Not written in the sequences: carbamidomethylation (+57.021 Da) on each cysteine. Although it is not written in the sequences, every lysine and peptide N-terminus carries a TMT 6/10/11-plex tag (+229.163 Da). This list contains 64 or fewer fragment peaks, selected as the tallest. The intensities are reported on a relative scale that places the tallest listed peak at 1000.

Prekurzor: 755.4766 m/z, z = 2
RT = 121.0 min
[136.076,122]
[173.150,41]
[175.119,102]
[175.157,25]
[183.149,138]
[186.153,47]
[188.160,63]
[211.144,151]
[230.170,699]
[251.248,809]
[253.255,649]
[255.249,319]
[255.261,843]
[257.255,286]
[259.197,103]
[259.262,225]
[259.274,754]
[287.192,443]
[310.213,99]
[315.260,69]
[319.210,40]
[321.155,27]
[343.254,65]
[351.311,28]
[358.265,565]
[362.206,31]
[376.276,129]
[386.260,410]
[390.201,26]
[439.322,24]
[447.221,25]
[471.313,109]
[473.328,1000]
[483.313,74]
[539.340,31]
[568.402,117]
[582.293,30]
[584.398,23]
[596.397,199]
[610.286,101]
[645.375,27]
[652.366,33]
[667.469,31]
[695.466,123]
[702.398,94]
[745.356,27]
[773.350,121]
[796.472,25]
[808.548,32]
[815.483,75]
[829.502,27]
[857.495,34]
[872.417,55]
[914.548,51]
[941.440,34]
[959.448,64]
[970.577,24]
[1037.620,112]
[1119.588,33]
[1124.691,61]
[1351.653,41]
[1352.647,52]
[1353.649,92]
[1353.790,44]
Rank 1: GVPIVLGGDPK
Estimated probability: 99%
Formula: C64[13C]8H122N14[15N]2O18
Calculated mass: 1508.9332 Da
Precursor mass error: +3.6 ppm
Intensity explained: 43%
Backbone bonds with an ion: 9 of 10
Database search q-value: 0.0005
Protein: Actin-interacting protein 1 (MGAL_10B076930, A0A8B6HDB4)
Location: 19-29
Residues whose order the peaks leave open: G8-D9
Peak labels: [(473.328, "y(2)"), (230.170, "tag ion"), (358.265, "a(2)"), (287.192, "b(1)"), (386.260, "b(2)"), (596.397, "b(4)"), (376.276, "y(1)"), (695.466, "b(5)"), (568.402, "a(4)"), (1037.620, "b(9)"), (259.197, "a(1)"), (310.213, "VPI internal"), (702.398, "y(5)"), (815.483, "y(6)"), (483.313, "b(3)"), (1124.691, "y(9)"), (914.548, "y(7)"), (808.548, "b(6)"), (667.469, "a(5)"), (645.375, "y(4)")]
Further peaks fit a co-eluting peptide: CGYYVSVLYR (2+, m/z 754.90): y(1) 175.119, b(2) 447.221, b(3) 610.286, b(4) 773.350, b(5) 872.417, b(6) 959.448, y(9) 1119.588

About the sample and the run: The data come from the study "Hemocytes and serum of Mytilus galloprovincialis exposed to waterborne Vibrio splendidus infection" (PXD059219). In terms of species, the sample is from Mytilus galloprovincialis. Experimental condition: run type: fraction series; material: hemocytes; tmt mix: 5 control and 5 Vibrio splendidus infected pools; fraction: high pH fraction 6. The proteins had been digested by trypsin. The mass spectrometer was LTQ Orbitrap Elite.